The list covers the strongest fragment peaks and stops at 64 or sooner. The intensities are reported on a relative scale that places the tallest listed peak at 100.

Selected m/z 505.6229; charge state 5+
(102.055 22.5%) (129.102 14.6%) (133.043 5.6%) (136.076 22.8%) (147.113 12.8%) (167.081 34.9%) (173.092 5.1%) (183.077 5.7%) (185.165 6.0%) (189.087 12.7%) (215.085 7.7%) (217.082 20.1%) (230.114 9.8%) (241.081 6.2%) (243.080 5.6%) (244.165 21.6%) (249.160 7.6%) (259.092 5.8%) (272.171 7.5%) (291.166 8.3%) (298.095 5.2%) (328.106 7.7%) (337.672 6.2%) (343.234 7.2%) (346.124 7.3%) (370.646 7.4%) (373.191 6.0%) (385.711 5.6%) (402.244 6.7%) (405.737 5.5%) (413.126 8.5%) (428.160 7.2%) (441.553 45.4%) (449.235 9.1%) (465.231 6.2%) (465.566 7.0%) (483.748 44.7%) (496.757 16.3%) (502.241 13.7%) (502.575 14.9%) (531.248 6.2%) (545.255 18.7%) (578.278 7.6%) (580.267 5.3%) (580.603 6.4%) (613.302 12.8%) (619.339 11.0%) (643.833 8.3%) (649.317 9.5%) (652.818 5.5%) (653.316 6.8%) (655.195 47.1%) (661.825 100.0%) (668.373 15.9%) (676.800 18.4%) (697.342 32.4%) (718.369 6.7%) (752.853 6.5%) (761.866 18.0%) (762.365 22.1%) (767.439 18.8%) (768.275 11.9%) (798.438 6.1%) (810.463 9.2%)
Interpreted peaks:
102.055  a(1)
129.102  y(1)-H2O
133.043  imm. C(cam)
147.113  y(1)
173.092  y(4)-NH3++
189.087  int(SE-CO)
217.082  int(SE)
241.081  int(EE-H2O)
243.080  b(2)-H2O
259.092  int(EE)
291.166  y(3)
298.095  int(C(+57.02)H)
346.124  int(SEE)
413.126  int(C(+57.02)HD)
428.160  b(7)-H2O++
441.553  y(13)+++
449.235  y(5)
465.231  y(14)+++
465.566  y(14)+++ M+1
578.278  y(6)
580.267  y(17)+++
580.603  y(17)+++ M+1
613.302  y(12)++
649.317  y(7)
652.818  y(13)-H2O++
653.316  y(13)-NH3++
655.195  b(5)-H2O
661.825  y(13)++
697.342  y(14)++
752.853  y(15)-H2O++
761.866  y(15)++
762.365  y(15)++ M+1
768.275  b(6)-H2O
What it could be:
* EMC(+57.02)HDLSEEAPGRPHEAESAGSK (confidence 90%)
Elemental formula: C101H158N32O40S2 | Monoisotopic mass: 2523.0755 Da | Backbone bonds with an ion: 10 of 22 | Species: Toxoplasma gondii | Neutral mass: 2523.078 Da | Order taken from the database: E1-L6, S7-E8, G12-E16, S19-A20, G21-S22

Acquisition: Species: Toxoplasma gondii RH. The sample: strain: RH Δku80 TATi; material: tachyzoites; treatment: biotin; dose: 150 µM; time: 24 h; medium: ED1 medium in human foreskin fibroblasts; extract: streptavidin pulldown. Digested with trypsin. Note that the instrument was Q Exactive.